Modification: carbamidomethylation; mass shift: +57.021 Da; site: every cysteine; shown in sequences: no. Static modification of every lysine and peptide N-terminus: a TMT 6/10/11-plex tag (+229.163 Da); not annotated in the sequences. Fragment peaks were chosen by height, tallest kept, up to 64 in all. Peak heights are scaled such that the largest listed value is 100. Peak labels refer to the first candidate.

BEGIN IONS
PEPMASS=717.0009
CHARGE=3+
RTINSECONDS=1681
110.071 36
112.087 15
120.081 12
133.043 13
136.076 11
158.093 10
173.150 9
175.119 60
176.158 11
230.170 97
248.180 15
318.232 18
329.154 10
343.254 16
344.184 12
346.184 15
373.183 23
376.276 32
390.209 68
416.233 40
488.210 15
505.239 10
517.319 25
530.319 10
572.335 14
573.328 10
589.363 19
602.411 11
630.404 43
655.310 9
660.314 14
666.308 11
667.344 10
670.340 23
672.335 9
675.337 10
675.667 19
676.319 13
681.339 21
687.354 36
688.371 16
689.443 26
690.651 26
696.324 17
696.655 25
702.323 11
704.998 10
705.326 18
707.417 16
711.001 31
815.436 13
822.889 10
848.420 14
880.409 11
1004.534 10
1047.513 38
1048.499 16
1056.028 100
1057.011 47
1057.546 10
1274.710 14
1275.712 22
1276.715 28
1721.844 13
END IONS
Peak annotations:
* 175.119 = y1+ +R
* 390.209 = y3+ +NT
* 505.239 = y4+ +D
* 1004.534 = y8+
* 416.233 = b2+ +AD
* 572.335 = b3+ +R
* 687.354 = b4+ +D
* 344.184 = b4++
* 815.436 = b5+ +Q
* 822.889 = b11++
* 880.409 = b12++ +D
* 158.093 = y1-NH3+
* 373.183 = y3-NH3+
* 488.210 = y4-NH3+
* 670.340 = b4-NH3+
* 711.001 = p-H2O+++
* 112.087 = immonium R-NH3
* 133.043 = immonium C(cam)
* 136.076 = immonium Y
* 230.170 = whole tag
Likeliest peptide: ADRDQYELLCLDNTR plus a calcium ion in place of two protons (+37.947 Da), site not determined, 90%
From protein: Serotransferrin (TF, P02787)
Position in protein: 237-251
Observed mass: 2147.981 Da

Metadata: The sample comes from Homo sapiens. Recorded for this sample: material: vitreous humor. Enzymatic digestion was performed using trypsin. Tandem mass spectra were obtained on Orbitrap Exploris 480 by means of HCD fragmentation.